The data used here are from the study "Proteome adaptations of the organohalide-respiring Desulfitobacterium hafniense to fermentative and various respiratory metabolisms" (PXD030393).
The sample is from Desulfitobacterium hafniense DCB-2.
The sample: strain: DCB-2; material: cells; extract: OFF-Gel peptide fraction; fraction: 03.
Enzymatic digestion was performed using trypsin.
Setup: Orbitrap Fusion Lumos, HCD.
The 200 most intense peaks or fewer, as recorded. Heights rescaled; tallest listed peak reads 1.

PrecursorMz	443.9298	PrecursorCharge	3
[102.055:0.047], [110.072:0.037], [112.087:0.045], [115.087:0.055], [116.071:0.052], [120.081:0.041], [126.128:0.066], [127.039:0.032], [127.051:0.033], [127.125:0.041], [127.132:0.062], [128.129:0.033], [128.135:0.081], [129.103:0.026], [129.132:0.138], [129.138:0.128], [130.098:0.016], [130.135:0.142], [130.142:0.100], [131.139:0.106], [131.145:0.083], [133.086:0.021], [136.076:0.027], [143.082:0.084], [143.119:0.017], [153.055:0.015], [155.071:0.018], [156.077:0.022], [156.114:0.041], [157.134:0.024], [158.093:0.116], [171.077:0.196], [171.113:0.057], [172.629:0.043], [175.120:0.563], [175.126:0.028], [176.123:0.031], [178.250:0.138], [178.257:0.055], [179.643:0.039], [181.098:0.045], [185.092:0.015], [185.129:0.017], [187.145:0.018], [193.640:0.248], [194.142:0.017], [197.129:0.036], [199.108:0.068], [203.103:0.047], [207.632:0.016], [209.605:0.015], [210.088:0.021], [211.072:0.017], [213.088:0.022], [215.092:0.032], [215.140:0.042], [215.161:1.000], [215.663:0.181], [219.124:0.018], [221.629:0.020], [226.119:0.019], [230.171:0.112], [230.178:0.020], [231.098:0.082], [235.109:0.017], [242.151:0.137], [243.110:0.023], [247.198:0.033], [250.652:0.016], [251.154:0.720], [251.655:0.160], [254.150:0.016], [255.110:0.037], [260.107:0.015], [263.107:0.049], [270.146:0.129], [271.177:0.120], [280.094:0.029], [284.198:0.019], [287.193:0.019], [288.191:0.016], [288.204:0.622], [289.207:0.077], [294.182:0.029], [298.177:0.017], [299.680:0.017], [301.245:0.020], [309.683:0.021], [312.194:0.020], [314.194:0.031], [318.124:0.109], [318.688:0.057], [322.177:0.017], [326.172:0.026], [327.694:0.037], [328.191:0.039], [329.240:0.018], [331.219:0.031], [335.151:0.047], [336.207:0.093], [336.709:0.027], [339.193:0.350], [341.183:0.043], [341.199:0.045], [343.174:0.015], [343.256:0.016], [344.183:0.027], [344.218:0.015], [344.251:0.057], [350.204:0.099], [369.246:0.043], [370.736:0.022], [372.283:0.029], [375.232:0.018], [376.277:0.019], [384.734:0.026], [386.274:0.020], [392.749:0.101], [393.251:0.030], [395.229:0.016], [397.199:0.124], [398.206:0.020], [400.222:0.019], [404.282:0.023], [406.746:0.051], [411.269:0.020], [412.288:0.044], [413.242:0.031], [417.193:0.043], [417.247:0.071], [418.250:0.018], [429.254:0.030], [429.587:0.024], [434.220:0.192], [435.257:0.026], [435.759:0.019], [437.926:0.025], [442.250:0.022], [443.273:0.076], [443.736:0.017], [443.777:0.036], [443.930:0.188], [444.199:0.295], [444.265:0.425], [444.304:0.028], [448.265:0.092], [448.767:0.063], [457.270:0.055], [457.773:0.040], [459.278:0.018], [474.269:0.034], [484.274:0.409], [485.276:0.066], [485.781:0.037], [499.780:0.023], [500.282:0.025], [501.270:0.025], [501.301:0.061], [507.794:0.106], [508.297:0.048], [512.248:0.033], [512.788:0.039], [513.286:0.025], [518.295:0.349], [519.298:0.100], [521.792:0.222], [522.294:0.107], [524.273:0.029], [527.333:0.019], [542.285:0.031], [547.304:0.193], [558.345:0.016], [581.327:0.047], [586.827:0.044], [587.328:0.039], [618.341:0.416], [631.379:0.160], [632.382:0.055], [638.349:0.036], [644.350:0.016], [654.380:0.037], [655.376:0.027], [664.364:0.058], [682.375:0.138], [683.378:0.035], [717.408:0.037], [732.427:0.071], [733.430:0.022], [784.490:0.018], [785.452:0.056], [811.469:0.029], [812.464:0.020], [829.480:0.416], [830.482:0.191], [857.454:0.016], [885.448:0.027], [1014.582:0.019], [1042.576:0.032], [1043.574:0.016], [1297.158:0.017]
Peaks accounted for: 251.154 (b2++) | 288.204 (y2+) | 175.120 (y1+) | 829.480 (y7+) | 484.274 (b2-NH3+) | 518.295 (y4+) | 193.640 (b1++) | 521.792 (b7++) | 830.482 (y7+ isotope) | 443.930 (parent+++) | 631.379 (y5+) | 251.655 (b2++ isotope) | 130.135 (reporter ion) | 129.132 (reporter ion) | 682.375 (b4-NH3+) | 242.151 (b2-H2O++) | 129.138 (reporter ion) | 271.177 (y2-NH3+) | 158.093 (y1-NH3+) | 230.171 (cleaved tag) | 522.294 (b7++ isotope) | 131.139 (reporter ion) | 130.142 (reporter ion) | 519.298 (y4+ isotope) | 350.204 (b4++) | 448.265 (b6-H2O++) | 131.145 (reporter ion) | 231.098 (TE internal) | 128.135 (reporter ion) | 289.207 (y2+ isotope) | 417.247 (y3+) | 732.427 (y6+) | 199.108 (PT internal) | 126.128 (reporter ion) | 485.276 (b2-NH3+ isotope) | 448.767 (b6-H2O++ isotope) | 127.132 (reporter ion) | 501.301 (b2+) | 171.113 (PT-CO internal) | 632.382 (y5+ isotope) | 457.270 (b6++) | 406.746 (b5++) | 102.055 (immonium E) | 203.103 (TE-CO internal) | 581.327 (b3-NH3+) | 341.199 (b4-H2O++) | 112.087 (immonium R-NH3) | 181.098 (PT-H2O internal) | 215.140 (TI internal) | 127.125 (reporter ion) | 457.773 (b6++ isotope) | 512.788 (b7-H2O++) | 197.129 (TI-H2O internal) | 683.378 (b4-NH3+ isotope) | 128.129 (reporter ion) | 1042.576 (b7+) | 176.123 (y1+ isotope) | 413.242 (PTIT internal) | 542.285 (PTITE internal) | 811.469 (y7-H2O+) | 294.182 (PTI-H2O internal) | 344.183 (ITE internal) | 326.172 (ITE-H2O internal) | 437.926 (parent-H2O+++) | 500.282 (y4-H2O+) | 513.286 (b7-H2O++ isotope) | 501.270 (y4-NH3+) | 213.088 (DP internal) | 733.430 (y6+ isotope) | 312.194 (PTI internal) | 386.274 (b1+) | 1014.582 (a7+) | 400.222 (y3-NH3+) | 187.145 (TI-CO internal) | 418.250 (y3+ isotope) | 299.680 (b3++) | 194.142 (b1++ isotope) | 1043.574 (b7+ isotope) | 185.092 (DP-CO internal)
Suggested sequence: [+229.1629]-RDPTITEIR, 99%
Mods: a TMT 6/10/11-plex tag on the N-terminus | Chemical formula: C54[13C]4H101N16[15N]O18 | Theoretical neutral mass: 1328.7615 Da | Matched intensity: 53% | Protein match: Phosphoribosylformylglycinamidine synthase (Dhaf_1471, B8FNZ8) | Residues: 211-219 | Protein's organism: Desulfitobacterium hafniense | Order not fixed by the main ion series: none